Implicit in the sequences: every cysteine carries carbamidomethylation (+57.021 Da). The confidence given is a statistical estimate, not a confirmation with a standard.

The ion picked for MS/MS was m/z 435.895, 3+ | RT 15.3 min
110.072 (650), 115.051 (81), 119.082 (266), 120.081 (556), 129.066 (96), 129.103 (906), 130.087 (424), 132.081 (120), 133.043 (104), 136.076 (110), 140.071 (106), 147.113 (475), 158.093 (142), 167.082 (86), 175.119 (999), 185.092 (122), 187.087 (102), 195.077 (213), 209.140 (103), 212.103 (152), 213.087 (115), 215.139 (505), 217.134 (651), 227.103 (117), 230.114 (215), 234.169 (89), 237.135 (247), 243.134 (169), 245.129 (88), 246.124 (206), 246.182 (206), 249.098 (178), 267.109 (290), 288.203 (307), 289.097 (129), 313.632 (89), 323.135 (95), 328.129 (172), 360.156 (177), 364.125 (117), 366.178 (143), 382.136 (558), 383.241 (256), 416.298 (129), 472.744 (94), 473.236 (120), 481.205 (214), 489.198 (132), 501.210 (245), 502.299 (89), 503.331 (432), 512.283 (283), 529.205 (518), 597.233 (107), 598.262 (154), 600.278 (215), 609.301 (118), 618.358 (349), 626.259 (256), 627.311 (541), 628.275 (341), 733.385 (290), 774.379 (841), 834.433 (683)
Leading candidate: LETQTDDSKLR 99%
Elemental formula: C53H92N16O22
Theoretical neutral mass: 1304.6572 Da
Matched intensity: 25%
Bonds covered: 8 of 10
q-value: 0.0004
Interpreted peaks: 158.093: y1-NH3, 175.119: y1, 215.139: a2, 243.134: b2, 288.203: y2, 416.298: y3, 472.744: y8-H2O^2, 473.236: y8-NH3^2, 503.331: y4, 618.358: y5, 733.385: y6, 834.433: y7

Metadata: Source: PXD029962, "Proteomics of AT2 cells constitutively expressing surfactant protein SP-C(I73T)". Organism(s): Mus musculus. The sample: strain: C57BL/6J; material: isolated lung alveolar type 2 cells; genotype: wild type (WT/CreERT). Enzyme used for proteolysis: trypsin. Peptides were fragmented with HCD and the spectra were recorded on Q Exactive HF.